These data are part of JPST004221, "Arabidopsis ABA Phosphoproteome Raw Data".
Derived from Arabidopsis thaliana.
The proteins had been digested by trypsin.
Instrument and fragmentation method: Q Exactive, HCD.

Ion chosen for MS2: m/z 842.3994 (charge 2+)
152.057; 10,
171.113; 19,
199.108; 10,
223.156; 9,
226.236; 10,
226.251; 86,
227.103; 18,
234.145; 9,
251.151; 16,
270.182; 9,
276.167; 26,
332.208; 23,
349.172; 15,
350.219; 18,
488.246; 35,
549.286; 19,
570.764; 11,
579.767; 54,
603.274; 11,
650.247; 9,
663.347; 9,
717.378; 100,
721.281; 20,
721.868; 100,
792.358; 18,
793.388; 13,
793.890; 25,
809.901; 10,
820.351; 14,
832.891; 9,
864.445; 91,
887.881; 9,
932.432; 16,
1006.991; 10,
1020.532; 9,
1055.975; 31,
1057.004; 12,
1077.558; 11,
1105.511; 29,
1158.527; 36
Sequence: AVVEGC(triox)GGVFPASIDSK
Chance of being right: 0.85
Other contenders: something else [0.15]
Calculated monoisotopic mass: 1682.7822 Da
Explained intensity: 34%
Order taken from the database: A1-V2, E4-C6, P11-A12, S13-I14, S16-K17
Identified fragments: 717.378 -> y7, 864.445 -> y8, 721.281 -> b8, 171.113 -> b2, 549.286 -> y5, 792.358 -> a9, 349.172 -> y3, 820.351 -> b9, 1077.558 -> y11, 234.145 -> y2, 1020.532 -> y10, 270.182 -> b3